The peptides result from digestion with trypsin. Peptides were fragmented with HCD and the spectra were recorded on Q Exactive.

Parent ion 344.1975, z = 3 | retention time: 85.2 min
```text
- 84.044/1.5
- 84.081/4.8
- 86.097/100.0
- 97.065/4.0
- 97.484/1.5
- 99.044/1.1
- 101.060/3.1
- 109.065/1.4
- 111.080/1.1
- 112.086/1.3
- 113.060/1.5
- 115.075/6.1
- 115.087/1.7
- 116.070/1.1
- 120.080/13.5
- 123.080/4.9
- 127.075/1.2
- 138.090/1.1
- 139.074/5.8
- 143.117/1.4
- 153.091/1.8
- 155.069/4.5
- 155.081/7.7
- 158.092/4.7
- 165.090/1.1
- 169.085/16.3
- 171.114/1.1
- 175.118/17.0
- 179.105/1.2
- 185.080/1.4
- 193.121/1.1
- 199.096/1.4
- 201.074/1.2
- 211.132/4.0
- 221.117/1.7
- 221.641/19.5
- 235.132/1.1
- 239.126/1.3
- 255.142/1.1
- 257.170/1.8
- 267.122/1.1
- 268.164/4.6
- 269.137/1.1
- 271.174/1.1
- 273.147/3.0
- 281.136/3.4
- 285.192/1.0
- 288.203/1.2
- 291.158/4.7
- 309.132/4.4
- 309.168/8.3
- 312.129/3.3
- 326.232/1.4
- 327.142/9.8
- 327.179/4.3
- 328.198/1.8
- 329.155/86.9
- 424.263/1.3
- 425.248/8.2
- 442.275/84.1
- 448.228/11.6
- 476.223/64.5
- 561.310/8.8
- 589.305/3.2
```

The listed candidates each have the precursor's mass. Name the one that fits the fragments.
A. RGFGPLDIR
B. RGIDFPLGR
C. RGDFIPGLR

The answer is C.

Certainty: 99%
Peak annotations: 175.118: y1, 288.203: y2, 442.275: y4, 221.641: y4²⁺, 329.155: b3, 476.223: b4, 589.305: b5, 158.092: y1-NH3, 271.174: y2-NH3, 328.198: y3-NH3, 424.263: y4-H2O, 425.248: y4-NH3, 312.129: b3-NH3, 448.228: a4, 561.310: a5, 143.117: internal-GL-CO, 155.081: internal-PG, 171.114: internal-GL, 268.164: internal-IPG, 86.097: L/I immonium, 112.086: R-NH3 immonium, 120.080: F immonium